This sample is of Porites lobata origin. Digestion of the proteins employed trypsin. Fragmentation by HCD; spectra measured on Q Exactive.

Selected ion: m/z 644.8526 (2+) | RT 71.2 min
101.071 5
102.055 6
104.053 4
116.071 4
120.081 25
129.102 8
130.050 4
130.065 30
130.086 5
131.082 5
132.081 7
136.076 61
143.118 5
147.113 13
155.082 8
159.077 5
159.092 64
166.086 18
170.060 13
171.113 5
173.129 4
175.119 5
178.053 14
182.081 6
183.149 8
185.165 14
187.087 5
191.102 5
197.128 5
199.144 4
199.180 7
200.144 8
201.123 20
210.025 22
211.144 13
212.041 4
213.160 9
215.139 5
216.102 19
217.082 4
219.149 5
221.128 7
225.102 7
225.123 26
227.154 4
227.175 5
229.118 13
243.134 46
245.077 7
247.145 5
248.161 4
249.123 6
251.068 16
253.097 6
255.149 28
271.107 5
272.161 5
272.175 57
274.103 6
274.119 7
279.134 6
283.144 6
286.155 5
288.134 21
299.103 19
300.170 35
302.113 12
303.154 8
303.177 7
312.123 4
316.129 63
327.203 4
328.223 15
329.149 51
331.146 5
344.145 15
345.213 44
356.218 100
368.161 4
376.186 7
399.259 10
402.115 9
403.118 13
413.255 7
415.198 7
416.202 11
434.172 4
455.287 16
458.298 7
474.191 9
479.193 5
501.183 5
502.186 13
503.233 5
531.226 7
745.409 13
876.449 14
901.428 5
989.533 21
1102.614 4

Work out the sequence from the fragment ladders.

The precursor is at m/z 644.8526, its charge is 2+, and its neutral mass is 1287.691 Da.

y series (read from the C-terminus; start 19.018, water plus a proton):
y1 147.113: +128.095 = K
y2 248.161: +101.048 = T
y3 345.213: +97.052 = P
y4 458.298: +113.085 = L/I
y(n) 745.409: +287.111 = a gap that may be T + W (this step gives no order)
y(n) 876.449: +131.040 = M
y(n) 989.533: +113.084 = L/I
y(n) 1102.614: +113.081 = L/I
Delta (MH+ - last y): 186.08 = W

Start at 1.007 (a proton) and follow the b series from the N-terminus:
b2 300.170: +299.163 = a gap that may be L/I + W (this step gives no order)
b3 413.255: +113.085 = L/I

That gives WLLM{287.111}LPTK; these steps do not settle the rest. I and L are not distinguished.

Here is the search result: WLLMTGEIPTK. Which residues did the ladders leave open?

TGE weighs 287.112, for the gap of 287.111.
Whole peptide: calculated 1287.690 Da, measured 1287.691.

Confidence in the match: 99%
What each peak is:
- y1, 147.113
- y2, 248.161
- y3, 345.213
- y4, 458.298
- y7, 745.409
- y8, 876.449
- y9, 989.533
- y10, 1102.614
- b2, 300.170
- b3, 413.255
- y1-H2O, 129.102
- y1-NH3, 130.086
- y3-H2O, 327.203
- a2, 272.175
- imm(E), 102.055
- imm(M), 104.053
- imm(W), 159.092